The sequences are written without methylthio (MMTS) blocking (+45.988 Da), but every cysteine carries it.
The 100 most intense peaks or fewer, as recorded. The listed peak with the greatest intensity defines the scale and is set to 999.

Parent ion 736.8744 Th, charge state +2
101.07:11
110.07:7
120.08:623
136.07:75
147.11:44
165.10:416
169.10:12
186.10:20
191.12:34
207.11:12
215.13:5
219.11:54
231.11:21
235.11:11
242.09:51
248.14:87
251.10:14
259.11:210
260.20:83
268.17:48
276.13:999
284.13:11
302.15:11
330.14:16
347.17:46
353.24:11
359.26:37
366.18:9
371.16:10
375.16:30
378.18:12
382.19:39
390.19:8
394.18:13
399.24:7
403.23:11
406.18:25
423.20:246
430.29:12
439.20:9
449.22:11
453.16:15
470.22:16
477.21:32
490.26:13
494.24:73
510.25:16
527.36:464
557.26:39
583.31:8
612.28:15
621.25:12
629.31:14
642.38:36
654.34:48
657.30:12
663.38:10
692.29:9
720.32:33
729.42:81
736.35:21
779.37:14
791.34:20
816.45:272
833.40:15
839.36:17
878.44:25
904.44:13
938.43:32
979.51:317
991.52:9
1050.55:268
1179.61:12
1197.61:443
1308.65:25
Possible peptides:
#1 FQFAYSSDPAVLK - high
Modified residues: none; Calculated monoisotopic mass: 1471.7347 Da; Explained intensity: 76%; Protein match: protein disulfide-isomerase (HPBE_LOCUS18372, A0A183G8Y5); Taxon: Heligmosomoides polygyrus; Neutral mass: 1471.734 Da
Fragment assignments:
276.13 → b2
120.08 → imm(F)
527.36 → y5
1197.61 → y11
979.51 → y9
816.45 → y8
1050.55 → y10
423.20 → b3
248.14 → a2
729.42 → y7
136.07 → imm(Y)
494.24 → b4
219.11 → int. FA
268.17 → int. PAV
654.34 → y12-H2O(2+)
347.17 → int. QFA
147.11 → y1
359.26 → y3
642.38 → y6
191.12 → int. FA-CO
477.21 → b4-NH3
406.18 → b3-NH3
453.16 → int. YSSD
251.10 → int. YS
629.31 → a5
490.26 → y9(2+)
1179.61 → y11-H2O
169.10 → int. PA
657.30 → b5
101.07 → imm(Q)
371.16 → int. SDPA

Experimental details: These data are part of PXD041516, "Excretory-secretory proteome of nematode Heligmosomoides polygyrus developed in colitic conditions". Derived from Heligmosomoides polygyrus bakeri. Recorded for this sample: material: excretory-secretory products; time: L4 stage (6 days post infection). Digestion: trypsin. For these measurements the instrument was LTQ Orbitrap Elite.